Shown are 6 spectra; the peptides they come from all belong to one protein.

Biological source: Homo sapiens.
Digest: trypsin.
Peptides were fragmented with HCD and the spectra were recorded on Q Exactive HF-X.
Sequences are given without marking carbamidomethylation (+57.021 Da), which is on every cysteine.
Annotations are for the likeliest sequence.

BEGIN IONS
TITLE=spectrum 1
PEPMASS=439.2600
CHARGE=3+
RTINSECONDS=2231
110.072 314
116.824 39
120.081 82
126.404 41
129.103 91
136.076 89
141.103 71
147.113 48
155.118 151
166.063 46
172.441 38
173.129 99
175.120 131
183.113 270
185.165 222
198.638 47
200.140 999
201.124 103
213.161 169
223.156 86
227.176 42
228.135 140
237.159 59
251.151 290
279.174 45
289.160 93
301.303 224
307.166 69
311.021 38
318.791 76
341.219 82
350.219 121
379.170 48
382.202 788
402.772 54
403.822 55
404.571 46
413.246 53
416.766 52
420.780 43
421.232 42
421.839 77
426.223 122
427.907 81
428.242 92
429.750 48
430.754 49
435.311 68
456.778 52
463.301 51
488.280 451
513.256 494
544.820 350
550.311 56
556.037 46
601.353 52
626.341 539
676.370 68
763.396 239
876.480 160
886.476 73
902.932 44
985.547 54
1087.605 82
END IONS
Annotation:
ion	m/z
y1 +R	175.12
y2 +N	289.16
y3 +H	426.22
y4 +S	513.26
y5 +L	626.34
y6 +H	763.40
y6++	382.20
y7 +L	876.48
y8++ +V	488.28
y9++ +L	544.82
y10++ +L	601.35
b2 +NL	228.14
b3 +L	341.22
a2	200.14
LS-CO internal	173.13
LS-H2O internal	183.11
LV-CO internal	185.17
LS internal	201.12
LV internal	213.16
LH-CO internal	223.16
LL internal	227.18
LH internal	251.15
VLH internal	350.22
LVLH internal	463.30
imm. H	110.07
Best candidate: NLLVLHLSHNR
Probability: 99%

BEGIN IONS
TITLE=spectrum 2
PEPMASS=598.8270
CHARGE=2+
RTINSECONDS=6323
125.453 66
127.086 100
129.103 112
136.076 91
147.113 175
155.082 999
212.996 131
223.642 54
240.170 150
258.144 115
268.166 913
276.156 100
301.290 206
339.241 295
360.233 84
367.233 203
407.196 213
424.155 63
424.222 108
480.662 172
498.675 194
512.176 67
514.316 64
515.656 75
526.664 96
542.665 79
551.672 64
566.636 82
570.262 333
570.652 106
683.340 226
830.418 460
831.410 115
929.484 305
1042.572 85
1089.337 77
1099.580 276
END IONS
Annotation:
ion	m/z
y1 +K	147.11
y2 +E	276.16
y3 +M	407.20
y4 +Y	570.26
y5 +L	683.34
y6 +F	830.42
y7 +V	929.48
y8 +L	1042.57
y9 +G	1099.58
b2 +PG	155.08
b3 +L	268.17
b4 +V	367.23
y1-H2O	129.10
y2-H2O	258.14
a2	127.09
a3	240.17
a4	339.24
YME internal	424.16
FLY internal	424.22
imm. Y	136.08
Best candidate: PGLVFLYMEK
Probability: 99%

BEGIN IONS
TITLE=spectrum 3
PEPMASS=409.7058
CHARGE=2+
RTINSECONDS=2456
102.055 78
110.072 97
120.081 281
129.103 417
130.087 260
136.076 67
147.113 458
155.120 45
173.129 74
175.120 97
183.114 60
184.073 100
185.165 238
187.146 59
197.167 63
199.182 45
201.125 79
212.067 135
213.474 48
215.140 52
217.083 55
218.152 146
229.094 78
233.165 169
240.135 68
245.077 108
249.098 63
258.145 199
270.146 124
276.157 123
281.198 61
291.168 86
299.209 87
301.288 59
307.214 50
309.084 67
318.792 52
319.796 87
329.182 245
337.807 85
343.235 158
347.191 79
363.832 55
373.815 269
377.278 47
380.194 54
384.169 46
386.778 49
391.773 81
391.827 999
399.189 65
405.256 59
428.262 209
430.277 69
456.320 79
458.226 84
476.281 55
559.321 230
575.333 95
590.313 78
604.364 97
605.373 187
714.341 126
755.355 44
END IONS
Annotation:
ion	m/z
y1 +K	147.11
y2 +E	276.16
y5 +NSI	590.31
b2 +NN	229.09
y1-H2O	129.10
y1-NH3	130.09
y2-H2O	258.15
b2-NH3	212.07
imm. E	102.06
Best candidate: NNNSIEK
Probability: 95%

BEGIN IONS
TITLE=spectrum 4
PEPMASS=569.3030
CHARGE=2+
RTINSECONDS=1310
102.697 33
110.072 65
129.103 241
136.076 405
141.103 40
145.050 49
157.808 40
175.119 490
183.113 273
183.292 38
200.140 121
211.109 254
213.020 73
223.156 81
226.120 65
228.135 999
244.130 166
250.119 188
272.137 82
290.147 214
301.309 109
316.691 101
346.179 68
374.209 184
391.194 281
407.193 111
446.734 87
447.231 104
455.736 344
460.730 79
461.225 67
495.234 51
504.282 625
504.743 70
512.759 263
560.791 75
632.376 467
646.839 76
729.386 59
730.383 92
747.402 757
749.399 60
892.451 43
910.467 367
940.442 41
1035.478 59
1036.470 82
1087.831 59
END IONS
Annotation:
ion	m/z
y1 +R	175.12
y2 +D	290.15
y4 +LT	504.28
y5 +K	632.38
y5++	316.69
y7 +YN[Deamidated]	910.47
y7++	455.74
y8++ +N	512.76
b2 +LN	228.14
b3 +Y	391.19
b6 +N[Deamidated]KL	747.40
b6++	374.21
y2-H2O	272.14
y4-NH3++	244.13
y7-H2O	892.45
y7-H2O++	446.73
b2-NH3	211.11
b6-NH3	730.38
a2	200.14
parent-NH3++	560.79
YN[Deamidated]K internal	407.19
imm. Y	136.08
Best candidate: LNYN[Deamidated]KLTDR
Probability: 99%

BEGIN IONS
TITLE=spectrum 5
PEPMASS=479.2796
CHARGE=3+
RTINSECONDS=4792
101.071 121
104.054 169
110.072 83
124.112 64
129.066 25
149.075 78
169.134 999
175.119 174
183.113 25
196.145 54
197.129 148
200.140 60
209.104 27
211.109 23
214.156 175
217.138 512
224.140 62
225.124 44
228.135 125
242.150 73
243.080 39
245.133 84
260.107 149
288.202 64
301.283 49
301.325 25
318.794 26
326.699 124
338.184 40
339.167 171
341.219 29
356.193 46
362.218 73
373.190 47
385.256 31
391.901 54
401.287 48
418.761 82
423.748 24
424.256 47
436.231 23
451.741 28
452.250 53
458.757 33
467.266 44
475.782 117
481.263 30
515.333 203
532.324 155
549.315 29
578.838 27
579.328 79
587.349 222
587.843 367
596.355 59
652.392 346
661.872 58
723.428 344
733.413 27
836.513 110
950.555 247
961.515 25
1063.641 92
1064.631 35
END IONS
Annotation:
ion	m/z
y1 +R	175.12
y2 +L	288.20
y3 +I	401.29
y4 +N	515.33
y5 +H	652.39
y5++	326.70
y6 +A	723.43
y6++	362.22
y7 +L	836.51
y7++	418.76
y8 +N	950.56
y8++	475.78
y9 +L	1063.64
y9++	532.32
y10++ +Q	596.36
y11++ +M	661.87
b2 +LM	245.13
b3 +Q	373.19
y8-NH3++	467.27
y10-NH3++	587.84
b8-H2O++	452.25
a2	217.14
LN-CO internal	200.14
AH internal	209.10
QL-CO internal	214.16
LN internal	228.14
QL internal	242.15
MQ internal	260.11
LNL internal	341.22
QLN internal	356.19
NLAH internal	436.23
imm. Q	101.07
imm. M	104.05
imm. H	110.07
Best candidate: LMQLNLAHNILR
Probability: 99%

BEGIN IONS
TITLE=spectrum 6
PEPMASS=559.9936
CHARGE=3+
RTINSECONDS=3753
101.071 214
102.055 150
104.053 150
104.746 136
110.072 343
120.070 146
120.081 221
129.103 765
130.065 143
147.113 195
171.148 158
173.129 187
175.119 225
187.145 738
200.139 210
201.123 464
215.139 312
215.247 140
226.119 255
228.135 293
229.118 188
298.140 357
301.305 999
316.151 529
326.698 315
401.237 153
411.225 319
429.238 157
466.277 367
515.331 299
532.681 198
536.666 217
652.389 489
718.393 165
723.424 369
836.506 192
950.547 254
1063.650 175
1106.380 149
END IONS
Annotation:
ion	m/z
y1 +R	175.12
y4 +NIL	515.33
y5 +H	652.39
y5++	326.70
y6 +A	723.42
y7 +L	836.51
y8 +N	950.55
y9 +L	1063.65
b2-NH3	226.12
imm. Q	101.07
imm. M	104.05
imm. H	110.07
Best candidate: KNLMQLNLAHNILR
Probability: 99%

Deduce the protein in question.
Prolargin (PRELP, P51888).

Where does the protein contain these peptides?
PGLVFLYMEK (150-159), KNLMQLNLAHNILR (221-234), LMQLNLAHNILR (223-234), LNYNKLTDR (273-281), NLLVLHLSHNR (292-302), NNNSIEK (319-325).

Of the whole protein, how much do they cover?
51 of 382 residues, which is 13%.